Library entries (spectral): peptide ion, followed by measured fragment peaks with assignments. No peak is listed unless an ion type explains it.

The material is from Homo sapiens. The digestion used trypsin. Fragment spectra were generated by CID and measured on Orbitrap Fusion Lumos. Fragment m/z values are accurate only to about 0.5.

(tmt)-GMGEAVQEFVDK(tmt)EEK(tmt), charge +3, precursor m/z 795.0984
376.18 34 y1
377.19 11 y1 M+1
487.27 16 y2-H2O
496.40 100 y4++
505.27 27 y2
604.23 35 b4
675.27 18 b5
677.07 20 y7++
774.31 30 b6
875.63 21 b12++
890.70 20 y11++
902.26 12 b7
940.13 24 b13++
983.77 14 y13++
991.47 18 y4
1004.53 18 b14++
1031.43 22 b8
1089.62 19 y5-NH3
1392.55 63 b11
1393.51 29 b11 M+1
ID confidence: very high